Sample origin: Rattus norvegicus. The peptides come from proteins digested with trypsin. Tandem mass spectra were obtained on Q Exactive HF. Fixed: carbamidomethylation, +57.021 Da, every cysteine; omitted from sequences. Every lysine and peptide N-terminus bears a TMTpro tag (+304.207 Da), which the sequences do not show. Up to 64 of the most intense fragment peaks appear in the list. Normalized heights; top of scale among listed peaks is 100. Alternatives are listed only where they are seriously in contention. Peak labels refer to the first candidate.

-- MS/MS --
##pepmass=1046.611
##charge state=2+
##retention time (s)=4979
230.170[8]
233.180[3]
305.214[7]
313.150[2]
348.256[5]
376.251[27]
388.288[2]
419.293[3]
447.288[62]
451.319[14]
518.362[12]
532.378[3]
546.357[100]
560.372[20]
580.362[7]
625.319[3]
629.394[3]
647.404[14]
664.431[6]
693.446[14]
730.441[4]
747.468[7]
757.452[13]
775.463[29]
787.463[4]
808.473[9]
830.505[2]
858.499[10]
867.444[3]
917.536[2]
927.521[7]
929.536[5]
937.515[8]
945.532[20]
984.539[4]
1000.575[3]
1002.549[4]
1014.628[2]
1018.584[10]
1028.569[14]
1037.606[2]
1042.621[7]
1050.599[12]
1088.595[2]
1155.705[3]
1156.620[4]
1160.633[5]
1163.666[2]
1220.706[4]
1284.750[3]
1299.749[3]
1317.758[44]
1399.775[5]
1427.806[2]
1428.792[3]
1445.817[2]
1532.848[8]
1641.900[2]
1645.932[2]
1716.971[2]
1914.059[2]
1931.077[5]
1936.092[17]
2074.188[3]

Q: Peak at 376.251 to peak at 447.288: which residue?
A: Gap of 71.037 observed, consistent with residue mass 71.037 for alanine (A).

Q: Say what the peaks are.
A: intact tag at 305.21, int(SQP) at 313.15, a1 at 348.26, b1 at 376.25, a2 at 419.29, b2 at 447.29, y1 at 451.32, a3 at 532.38, b3 at 560.37, y2 at 580.36, int(PGILED) at 625.32, b4-H2O at 629.39, b4 at 647.40, y3 at 693.45, a5 at 747.47, b5-H2O at 757.45, b5 at 775.46, y4 at 808.47, b7 at 929.54, y5 at 937.52, a8 at 1014.63, prec-H2O^2+ at 1037.61, b8 at 1042.62, y6 at 1050.60, b9 at 1155.71, y8 at 1220.71, b10 at 1284.75, y9-H2O at 1299.75, y9 at 1317.76, b11 at 1399.78, y10-H2O at 1427.81, y10-NH3 at 1428.79, y10 at 1445.82, y11 at 1532.85, b13 at 1641.90, y12 at 1645.93, y13 at 1716.97

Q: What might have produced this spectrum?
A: AAISQPGILEDLEK [0.99]

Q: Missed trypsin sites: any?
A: None.

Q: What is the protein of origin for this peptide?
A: Lysophosphatidic acid phosphatase type 6 (Acp6, F6Q1U6), residues 208 to 221.

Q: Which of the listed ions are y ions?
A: y1, y2, y3, y4, y5, y6, y8, y9, y10, y11, y12 and y13.

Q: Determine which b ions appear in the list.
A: b1, b2, b3, b4, b5, b7, b8, b9, b10, b11 and b13.